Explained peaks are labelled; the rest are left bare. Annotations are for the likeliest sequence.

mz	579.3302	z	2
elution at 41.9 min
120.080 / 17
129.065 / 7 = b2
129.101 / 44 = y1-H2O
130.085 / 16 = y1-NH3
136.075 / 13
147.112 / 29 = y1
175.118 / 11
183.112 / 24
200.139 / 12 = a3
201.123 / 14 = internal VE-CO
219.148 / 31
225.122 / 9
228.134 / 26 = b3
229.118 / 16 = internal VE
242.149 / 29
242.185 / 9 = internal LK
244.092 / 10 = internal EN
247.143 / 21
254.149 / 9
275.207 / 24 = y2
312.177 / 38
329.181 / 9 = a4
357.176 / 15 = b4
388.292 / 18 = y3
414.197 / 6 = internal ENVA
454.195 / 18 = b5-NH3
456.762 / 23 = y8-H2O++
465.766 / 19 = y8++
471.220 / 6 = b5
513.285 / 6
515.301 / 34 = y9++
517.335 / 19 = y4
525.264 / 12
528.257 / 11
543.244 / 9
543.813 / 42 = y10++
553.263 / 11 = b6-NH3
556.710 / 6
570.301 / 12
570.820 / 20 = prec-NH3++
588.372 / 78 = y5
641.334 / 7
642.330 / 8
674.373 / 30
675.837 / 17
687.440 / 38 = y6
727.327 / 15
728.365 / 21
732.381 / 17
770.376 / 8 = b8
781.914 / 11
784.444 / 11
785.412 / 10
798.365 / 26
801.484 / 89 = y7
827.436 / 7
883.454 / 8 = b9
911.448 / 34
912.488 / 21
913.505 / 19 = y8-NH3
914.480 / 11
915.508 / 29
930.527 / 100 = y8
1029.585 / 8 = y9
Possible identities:
1. AGVENVAELKK (almost certain)
Modified residues: none; Formula: C50H88N14O17; Intensity explained: 60%; Bonds covered: 10 of 10; Measured neutral mass: 1156.646 Da; Cleavage: one end was not made by the enzyme; Order not fixed by the main ion series: none

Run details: Species: Sus scrofa. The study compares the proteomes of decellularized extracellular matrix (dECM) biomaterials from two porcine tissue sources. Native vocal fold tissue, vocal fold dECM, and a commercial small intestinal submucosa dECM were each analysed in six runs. Experimental condition: material: vocal fold; treatment: native (not decellularized). The enzyme used for digestion was trypsin. Which instrument? Orbitrap Fusion.